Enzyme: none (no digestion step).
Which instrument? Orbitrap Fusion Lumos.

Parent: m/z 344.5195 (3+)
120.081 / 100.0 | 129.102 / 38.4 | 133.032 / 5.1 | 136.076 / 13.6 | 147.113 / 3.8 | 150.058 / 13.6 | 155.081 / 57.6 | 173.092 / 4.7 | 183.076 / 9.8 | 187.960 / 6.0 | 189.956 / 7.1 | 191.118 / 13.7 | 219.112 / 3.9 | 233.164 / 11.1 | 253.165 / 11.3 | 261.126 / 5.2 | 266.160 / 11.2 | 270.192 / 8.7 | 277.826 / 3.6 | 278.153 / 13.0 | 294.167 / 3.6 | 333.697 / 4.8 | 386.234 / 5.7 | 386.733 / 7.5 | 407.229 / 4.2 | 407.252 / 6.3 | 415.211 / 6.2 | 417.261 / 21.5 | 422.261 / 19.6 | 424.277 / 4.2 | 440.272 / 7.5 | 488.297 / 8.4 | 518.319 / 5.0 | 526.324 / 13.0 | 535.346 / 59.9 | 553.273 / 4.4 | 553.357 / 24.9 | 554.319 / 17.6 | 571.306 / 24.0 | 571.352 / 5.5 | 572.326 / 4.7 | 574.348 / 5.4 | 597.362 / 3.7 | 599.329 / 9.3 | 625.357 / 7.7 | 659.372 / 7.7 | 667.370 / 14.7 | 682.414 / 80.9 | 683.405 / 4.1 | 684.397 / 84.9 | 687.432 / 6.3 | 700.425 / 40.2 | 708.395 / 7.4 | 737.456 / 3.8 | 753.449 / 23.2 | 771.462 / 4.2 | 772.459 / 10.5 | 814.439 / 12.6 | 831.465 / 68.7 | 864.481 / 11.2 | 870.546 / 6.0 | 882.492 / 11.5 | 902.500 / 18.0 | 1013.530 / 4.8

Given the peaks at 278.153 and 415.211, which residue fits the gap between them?
Measured gap 137.058 versus residue mass 137.059: a match to histidine (H).

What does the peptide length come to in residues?
Residue count: 8.

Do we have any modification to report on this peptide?
The answer is no.

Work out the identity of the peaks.
immonium F 120.081 | y1 150.058 | a2 173.092 | b2-H2O 183.076 | y2-NH3 261.126 | y6³⁺ 277.826 | y2 278.153 | internal-LRH 407.252 | y3 415.211 | internal-FLR 417.261 | internal-RHK 422.261 | internal-AFLR 488.297 | internal-LRHK 535.346 | internal-FLRH 554.319 | b5-H2O 599.329 | y5-NH3 667.370 | y5 684.397 | y6-NH3 814.439 | y6 831.465 | b7-H2O 864.481 | b7 882.492 | y7 902.500

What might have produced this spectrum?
{"EAFLRHKM": 0.99}